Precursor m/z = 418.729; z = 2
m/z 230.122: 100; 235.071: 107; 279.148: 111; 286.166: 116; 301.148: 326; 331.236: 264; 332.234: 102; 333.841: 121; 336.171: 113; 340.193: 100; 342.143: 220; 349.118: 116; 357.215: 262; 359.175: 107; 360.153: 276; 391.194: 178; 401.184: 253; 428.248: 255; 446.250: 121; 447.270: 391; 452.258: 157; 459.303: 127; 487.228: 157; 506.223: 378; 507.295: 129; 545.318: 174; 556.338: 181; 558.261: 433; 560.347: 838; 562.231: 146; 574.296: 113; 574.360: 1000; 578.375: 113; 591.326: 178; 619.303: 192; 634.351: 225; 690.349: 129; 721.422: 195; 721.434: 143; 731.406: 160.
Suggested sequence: DFKDIAK (confidence 99%)
PTMs: none | Theoretical neutral mass: 835.4440 Da | Explained intensity: 38% | Bond coverage: 6 of 6 | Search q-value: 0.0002 | Stretches of unproven order: none
Labelled peaks:
- 301.148: b5-H2O++
- 331.236: y3
- 357.215: KDI internal
- 391.194: b3
- 428.248: y4-H2O
- 506.223: b4
- 556.338: y5-H2O
- 574.360: y5
- 619.303: b5
- 690.349: b6
- 721.422: y6

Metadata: The origin of the sample is Brucella abortus. Experimental condition: material: cell lysate; extract: Strep-tag affinity pull-down of MpcA (MagStrep XT beads). Enzyme: trypsin. The instrument was timsTOF Pro.